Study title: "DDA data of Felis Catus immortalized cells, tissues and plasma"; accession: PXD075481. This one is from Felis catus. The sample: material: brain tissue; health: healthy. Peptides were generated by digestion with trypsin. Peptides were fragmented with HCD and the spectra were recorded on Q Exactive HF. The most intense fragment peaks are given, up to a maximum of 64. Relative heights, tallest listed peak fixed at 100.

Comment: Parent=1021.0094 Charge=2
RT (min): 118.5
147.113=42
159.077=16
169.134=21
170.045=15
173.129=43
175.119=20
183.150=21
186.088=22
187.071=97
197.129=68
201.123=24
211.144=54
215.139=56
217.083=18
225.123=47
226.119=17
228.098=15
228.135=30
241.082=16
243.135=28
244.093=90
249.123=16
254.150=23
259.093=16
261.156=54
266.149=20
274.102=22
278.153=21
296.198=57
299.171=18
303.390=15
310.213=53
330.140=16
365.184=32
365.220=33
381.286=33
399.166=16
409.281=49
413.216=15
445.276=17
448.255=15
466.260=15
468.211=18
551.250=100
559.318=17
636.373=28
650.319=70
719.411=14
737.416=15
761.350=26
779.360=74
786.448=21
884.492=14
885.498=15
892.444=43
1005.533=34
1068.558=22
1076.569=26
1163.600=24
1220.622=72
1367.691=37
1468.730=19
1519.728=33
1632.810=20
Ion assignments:
147.113	y1
278.153	y2
365.184	y3
551.250	y5
650.319	y6
779.360	y7
892.444	y8
1005.533	y9
1076.569	y10
1163.600	y11
1220.622	y12
1367.691	y13
1468.730	y14
243.135	b2
761.350	y7-H2O
225.123	b2-H2O
468.211	b5-H2O
215.139	a2
244.093	int. GEG
274.102	int. EGS
Match: ELGEGSTFGSALIEVGESMK, confident, 99%
Modified residues: none
Calculated monoisotopic mass: 2039.9721 Da
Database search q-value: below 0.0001
Taxon: Felis catus
Order not shown by the fragments: E1-L2, G3-S6, G16-E17